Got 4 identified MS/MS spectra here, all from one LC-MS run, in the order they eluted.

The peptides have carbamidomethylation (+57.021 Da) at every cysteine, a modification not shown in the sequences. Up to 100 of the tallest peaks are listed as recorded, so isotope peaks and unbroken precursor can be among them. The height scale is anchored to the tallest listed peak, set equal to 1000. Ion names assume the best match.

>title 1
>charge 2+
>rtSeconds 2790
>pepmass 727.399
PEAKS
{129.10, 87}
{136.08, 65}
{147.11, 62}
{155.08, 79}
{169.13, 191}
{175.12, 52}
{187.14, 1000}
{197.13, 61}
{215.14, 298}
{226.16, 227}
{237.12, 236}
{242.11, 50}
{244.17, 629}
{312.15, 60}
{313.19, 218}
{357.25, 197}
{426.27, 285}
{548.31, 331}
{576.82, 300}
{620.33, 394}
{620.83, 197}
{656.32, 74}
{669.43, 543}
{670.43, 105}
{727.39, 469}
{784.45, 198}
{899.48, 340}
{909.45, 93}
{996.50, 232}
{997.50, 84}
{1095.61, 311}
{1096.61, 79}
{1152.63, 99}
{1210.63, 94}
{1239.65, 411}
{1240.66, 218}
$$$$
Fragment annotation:
* 147.11 = y_1+
* 244.17 = y_2+
* 357.25 = y_3+
* 669.43 = y_6+
* 784.45 = y_7+
* 899.48 = y_8+
* 1095.61 = y_10+
* 548.31 = y_10++
* 1152.63 = y_11+
* 576.82 = y_11++
* 1239.65 = y_12+
* 620.33 = y_12++
* 215.14 = b_2+
* 1210.63 = b_12+
* 129.10 = y_1-H2O+
* 226.16 = y_2-H2O+
* 197.13 = b_2-H2O+
* 187.14 = a_2+
* 155.08 = int(GP)
* 242.11 = int(SGP)
* 313.19 = int(PSK)
* 426.27 = int(PSKL)
* 620.83 = y_12++ isotope
* 670.43 = y_6+ isotope
* 1096.61 = y_10+ isotope
* 1240.66 = y_12+ isotope
Proposed peptides:
1) TLSGPVDDPSKLPK - secure, 99%

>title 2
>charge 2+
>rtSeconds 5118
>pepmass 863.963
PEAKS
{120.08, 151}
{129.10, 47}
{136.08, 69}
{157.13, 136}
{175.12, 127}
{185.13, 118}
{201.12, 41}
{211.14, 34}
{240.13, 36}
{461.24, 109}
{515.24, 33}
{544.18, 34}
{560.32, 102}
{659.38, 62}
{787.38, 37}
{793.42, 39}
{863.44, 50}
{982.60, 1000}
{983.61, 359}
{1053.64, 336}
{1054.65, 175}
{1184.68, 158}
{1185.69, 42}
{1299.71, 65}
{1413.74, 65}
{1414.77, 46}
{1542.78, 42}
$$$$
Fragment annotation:
* 175.12 = y_1+
* 461.24 = y_4+
* 560.32 = y_5+
* 659.38 = y_6+
* 982.60 = y_9+
* 1053.64 = y_10+
* 1184.68 = y_11+
* 1299.71 = y_12+
* 1413.74 = y_13+
* 1542.78 = y_14+
* 185.13 = b_2+
* 157.13 = a_2+
* 211.14 = int(PI)
* 983.61 = y_9+ isotope
* 1054.65 = y_10+ isotope
* 1185.69 = y_11+ isotope
Proposed peptides:
1) ALENDMAPILVVATNR - secure, 99%

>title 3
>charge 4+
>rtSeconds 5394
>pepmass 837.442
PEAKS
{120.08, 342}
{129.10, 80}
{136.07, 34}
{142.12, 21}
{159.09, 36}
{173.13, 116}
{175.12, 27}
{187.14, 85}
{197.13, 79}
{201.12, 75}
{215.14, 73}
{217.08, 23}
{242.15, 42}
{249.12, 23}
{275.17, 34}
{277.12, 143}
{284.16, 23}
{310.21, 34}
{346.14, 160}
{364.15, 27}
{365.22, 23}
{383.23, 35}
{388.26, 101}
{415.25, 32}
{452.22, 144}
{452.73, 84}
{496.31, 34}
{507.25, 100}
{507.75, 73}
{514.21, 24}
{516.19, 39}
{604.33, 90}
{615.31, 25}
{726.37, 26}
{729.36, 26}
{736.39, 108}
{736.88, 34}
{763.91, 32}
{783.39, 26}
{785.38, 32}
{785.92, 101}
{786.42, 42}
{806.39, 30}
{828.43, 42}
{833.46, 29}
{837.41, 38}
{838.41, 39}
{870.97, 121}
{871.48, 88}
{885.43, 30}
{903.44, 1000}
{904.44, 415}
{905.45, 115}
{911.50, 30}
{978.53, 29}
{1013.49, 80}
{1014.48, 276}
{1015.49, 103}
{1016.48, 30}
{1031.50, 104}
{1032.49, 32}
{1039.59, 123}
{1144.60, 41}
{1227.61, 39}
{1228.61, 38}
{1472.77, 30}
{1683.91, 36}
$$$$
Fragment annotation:
* 275.17 = y_3+
* 388.26 = y_4+
* 604.33 = y_6+
* 806.39 = y_8+
* 903.44 = y_9+
* 452.22 = y_9++
* 1031.50 = y_10+
* 1144.60 = y_11+
* 215.14 = b_2+
* 415.25 = b_4+
* 736.39 = b_14++
* 785.92 = b_15++
* 1683.91 = b_16+
* 870.97 = b_17++
* 129.10 = y_1-H2O+
* 201.12 = y_2-NH3+
* 885.43 = y_9-H2O+
* 1013.49 = y_10-H2O+
* 1014.48 = y_10-NH3+
* 507.25 = y_10-H2O++
* 197.13 = b_2-H2O+
* 310.21 = b_3-H2O+
* 496.31 = b_5-H2O+
* 833.46 = b_16-H2O++
* 911.50 = b_18-H2O++
* 187.14 = a_2+
* 217.08 = int(ES)
* 242.15 = int(IQ)
* 249.12 = int(FE-CO)
* 277.12 = int(FE)
* 346.14 = int(FES-H2O)
* 364.15 = int(FES)
* 514.21 = int(PETGE)
* 516.19 = int(PSDTD)
* 120.08 = imm. F
* 452.73 = y_9++ isotope
* 507.75 = y_10-H2O++ isotope
* 786.42 = b_15++ isotope
* 871.48 = b_17++ isotope
* 904.44 = y_9+ isotope
* 905.45 = y_9+ 2nd isotope
* 1015.49 = y_10-NH3+ isotope
* 1016.48 = y_10-NH3+ 2nd isotope
Proposed peptides:
1) ITLSVTQSKPETGEVIGVFESIQPSDTDLGAK - probable, 90%

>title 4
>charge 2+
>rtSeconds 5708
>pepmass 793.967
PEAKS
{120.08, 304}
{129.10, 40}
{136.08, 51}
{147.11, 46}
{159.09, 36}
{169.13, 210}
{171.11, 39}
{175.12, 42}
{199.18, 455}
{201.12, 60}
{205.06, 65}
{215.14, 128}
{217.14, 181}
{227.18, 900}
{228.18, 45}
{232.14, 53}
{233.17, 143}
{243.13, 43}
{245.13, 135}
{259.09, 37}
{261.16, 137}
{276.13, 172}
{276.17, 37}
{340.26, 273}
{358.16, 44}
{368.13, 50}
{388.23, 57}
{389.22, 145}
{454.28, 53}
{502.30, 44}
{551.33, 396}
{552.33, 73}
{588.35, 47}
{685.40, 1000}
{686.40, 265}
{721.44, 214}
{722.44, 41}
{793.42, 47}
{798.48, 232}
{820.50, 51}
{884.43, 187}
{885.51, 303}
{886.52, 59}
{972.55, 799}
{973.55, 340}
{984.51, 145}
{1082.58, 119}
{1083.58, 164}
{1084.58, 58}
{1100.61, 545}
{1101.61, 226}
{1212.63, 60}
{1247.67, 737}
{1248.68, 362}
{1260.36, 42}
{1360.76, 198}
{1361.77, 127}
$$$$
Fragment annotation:
* 175.12 = y_1+
* 232.14 = y_2+
* 388.23 = y_4+
* 588.35 = y_6+
* 685.40 = y_7+
* 798.48 = y_8+
* 885.51 = y_9+
* 972.55 = y_10+
* 1100.61 = y_11+
* 1247.67 = y_12+
* 1360.76 = y_13+
* 227.18 = b_2+
* 340.26 = b_3+
* 1083.58 = y_11-NH3+
* 199.18 = a_2+
* 171.11 = int(LG)
* 201.12 = int(SL)
* 233.17 = int(IF-CO)
* 261.16 = int(IF)
* 276.13 = int(FQ)
* 389.22 = int(IFQ)
* 502.30 = int(LIFQ)
* 120.08 = imm. F
* 228.18 = b_2+ isotope
* 686.40 = y_7+ isotope
* 886.52 = y_9+ isotope
* 973.55 = y_10+ isotope
* 1084.58 = y_11-NH3+ isotope
* 1101.61 = y_11+ isotope
* 1248.68 = y_12+ isotope
Proposed peptides:
1) LLIFQSSLPSLGVGR - secure, 99%

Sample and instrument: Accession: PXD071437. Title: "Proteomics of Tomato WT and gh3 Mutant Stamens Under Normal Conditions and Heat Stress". Taxon: Solanum lycopersicum. Conditions of this sample: strain: Micro-Tom; material: stamens from 10 mm floral buds. The digest was prepared with trypsin. The mass spectrometer used for acquisition was Q Exactive.